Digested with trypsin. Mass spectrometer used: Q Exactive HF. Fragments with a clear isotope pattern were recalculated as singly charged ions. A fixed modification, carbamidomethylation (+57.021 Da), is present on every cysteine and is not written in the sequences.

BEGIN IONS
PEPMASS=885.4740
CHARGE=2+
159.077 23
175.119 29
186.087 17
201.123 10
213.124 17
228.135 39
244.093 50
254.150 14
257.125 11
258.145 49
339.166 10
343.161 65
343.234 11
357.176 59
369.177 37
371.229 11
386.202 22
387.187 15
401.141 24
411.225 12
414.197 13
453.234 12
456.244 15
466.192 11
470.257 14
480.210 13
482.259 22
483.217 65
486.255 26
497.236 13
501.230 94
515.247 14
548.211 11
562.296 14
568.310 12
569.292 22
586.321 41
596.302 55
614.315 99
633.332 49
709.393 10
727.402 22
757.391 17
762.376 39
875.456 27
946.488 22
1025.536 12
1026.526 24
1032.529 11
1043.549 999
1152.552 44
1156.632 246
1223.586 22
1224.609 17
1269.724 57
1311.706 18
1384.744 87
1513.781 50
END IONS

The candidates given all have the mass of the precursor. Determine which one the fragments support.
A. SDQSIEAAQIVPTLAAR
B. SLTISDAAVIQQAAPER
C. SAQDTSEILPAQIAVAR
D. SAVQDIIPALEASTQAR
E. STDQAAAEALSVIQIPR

Best fit: D

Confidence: 0.99
Interpreted peaks: y1 at 175.119 | y5 at 562.296 | y6 at 633.332 | y7 at 762.376 | y8 at 875.456 | y9 at 946.488 | y10 at 1043.549 | y11 at 1156.632 | y12 at 1269.724 | y13 at 1384.744 | b2 at 159.077 | b3 at 258.145 | b4 at 386.202 | b5 at 501.230 | b6 at 614.315 | b7 at 727.402 | y10-H2O at 1025.536 | y10-NH3 at 1026.526 | b4-NH3 at 369.177 | b5-H2O at 483.217 | b6-H2O at 596.302 | b7-H2O at 709.393 | a6 at 586.321 | int(VQ) at 228.135 | int(QD) at 244.093 | int(VQD) at 343.161 | int(QDI) at 357.176 | int(PALE) at 411.225 | int(AVQD) at 414.197 | int(VQDI) at 456.244 | int(PALEA) at 482.259 | int(PALEAS) at 569.292